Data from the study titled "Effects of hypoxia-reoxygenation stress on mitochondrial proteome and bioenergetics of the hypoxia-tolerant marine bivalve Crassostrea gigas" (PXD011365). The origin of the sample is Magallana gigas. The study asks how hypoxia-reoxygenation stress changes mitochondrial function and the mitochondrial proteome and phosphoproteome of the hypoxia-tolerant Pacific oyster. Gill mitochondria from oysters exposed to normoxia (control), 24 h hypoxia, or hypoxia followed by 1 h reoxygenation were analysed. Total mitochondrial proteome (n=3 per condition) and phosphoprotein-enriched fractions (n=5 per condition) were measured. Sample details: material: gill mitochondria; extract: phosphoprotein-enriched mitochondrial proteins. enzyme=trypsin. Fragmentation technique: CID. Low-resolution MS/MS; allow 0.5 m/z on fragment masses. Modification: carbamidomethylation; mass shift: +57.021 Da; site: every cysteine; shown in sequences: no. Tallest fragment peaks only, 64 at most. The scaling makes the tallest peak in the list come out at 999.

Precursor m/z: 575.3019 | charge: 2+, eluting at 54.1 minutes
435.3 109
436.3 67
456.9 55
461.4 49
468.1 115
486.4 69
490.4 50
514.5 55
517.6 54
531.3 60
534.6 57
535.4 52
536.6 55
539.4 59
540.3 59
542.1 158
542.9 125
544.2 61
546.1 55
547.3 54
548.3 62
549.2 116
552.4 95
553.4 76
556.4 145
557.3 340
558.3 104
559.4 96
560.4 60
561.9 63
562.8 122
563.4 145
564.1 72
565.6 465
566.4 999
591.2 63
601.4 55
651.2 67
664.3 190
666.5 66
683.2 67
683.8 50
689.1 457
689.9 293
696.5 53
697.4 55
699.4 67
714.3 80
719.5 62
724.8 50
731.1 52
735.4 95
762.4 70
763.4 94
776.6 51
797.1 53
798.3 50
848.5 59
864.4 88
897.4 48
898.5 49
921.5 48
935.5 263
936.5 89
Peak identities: 664.3: y6 | 763.4: y7 +V | 864.4: y8 +T | 935.5: y9 +A | 486.4: b5 | 714.3: b7 +EV | 696.5: b7-H2O | 898.5: b9-H2O | 566.4: prec-H2O 2+ | 936.5: y9 13C
Assignment: LTATVEVSDSK - 0.99
Modifications: none | Chemical formula: C48H84N12O20 | Theoretical neutral mass: 1148.5925 Da | Precursor mass error: -2.8 ppm | Backbone bonds with an ion: 5 of 10 | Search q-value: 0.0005 | Order taken from the database: L1-T2, E6-V7, S8-K11